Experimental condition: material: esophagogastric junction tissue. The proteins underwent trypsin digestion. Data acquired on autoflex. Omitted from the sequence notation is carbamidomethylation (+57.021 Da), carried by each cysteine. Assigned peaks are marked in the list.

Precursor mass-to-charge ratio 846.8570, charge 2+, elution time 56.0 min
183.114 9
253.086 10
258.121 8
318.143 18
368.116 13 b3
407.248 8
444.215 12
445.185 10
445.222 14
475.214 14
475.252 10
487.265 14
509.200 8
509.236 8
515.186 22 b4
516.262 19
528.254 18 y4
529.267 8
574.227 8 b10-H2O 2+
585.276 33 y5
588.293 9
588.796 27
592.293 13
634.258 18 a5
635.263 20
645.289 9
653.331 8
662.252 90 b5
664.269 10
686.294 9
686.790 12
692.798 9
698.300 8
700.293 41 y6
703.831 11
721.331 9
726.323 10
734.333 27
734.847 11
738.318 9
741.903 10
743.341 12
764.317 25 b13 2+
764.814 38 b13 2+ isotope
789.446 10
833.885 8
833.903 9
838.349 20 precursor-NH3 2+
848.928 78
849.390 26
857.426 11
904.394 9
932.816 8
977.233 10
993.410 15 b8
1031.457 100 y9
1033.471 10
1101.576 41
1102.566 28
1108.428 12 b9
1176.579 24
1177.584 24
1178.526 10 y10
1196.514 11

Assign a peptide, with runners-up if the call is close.
HDDFFPYADGPHQF (99%)